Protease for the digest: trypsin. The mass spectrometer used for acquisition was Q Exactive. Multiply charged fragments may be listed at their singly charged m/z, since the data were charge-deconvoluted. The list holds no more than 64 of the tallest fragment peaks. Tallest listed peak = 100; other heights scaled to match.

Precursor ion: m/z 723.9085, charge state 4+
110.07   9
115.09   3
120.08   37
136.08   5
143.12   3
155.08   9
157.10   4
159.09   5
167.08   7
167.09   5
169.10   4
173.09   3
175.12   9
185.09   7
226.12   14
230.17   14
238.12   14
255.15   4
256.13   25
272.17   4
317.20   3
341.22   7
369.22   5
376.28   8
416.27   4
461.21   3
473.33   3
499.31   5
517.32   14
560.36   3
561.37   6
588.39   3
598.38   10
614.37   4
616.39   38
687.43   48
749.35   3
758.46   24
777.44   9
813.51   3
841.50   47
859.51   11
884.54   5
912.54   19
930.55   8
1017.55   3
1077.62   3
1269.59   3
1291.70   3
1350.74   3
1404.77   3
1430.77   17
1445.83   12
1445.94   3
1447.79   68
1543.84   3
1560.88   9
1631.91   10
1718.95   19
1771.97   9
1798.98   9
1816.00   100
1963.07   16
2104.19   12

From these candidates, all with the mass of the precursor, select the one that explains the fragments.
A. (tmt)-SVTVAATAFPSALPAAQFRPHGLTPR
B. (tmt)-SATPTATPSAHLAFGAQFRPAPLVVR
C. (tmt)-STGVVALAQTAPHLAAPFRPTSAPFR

A - (tmt)-SVTVAATAFPSALPAAQFRPHGLTPR. The matched b and y ions number 21 for A, 3 for B and 3 for C.

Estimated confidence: 99%
Explained peaks: imm H (110.07) | imm F (120.08) | internal AT-H2O (155.08) | internal PS-CO (157.10) | internal PS-H2O (167.08) | internal PA (169.10) | internal AT (173.09) | y1 (175.12) | internal PS (185.09) | cleaved tag (230.17) | internal PSA-H2O (238.12) | y2-NH3 (255.15) | internal PSA (256.13) | y2 (272.17) | b1 (317.20) | internal PSAL (369.22) | b2 (416.27) | b3-H2O (499.31) | b3 (517.32) | a4 (588.39) | b4-H2O (598.38) | b4 (616.39) | b5 (687.43) | b6 (758.46) | y7 (777.44) | b7-H2O (841.50) | b7 (859.51) | b8-H2O (912.54) | b8 (930.55) | y19++ (1017.55) | b9 (1077.62) | y12 (1350.74) | y13-NH3 (1430.77) | b13 (1445.83) | y13 (1447.79) | y14 (1560.88) | y15 (1631.91) | y16 (1718.95) | y17-NH3 (1798.98) | y17 (1816.00) | y18 (1963.07)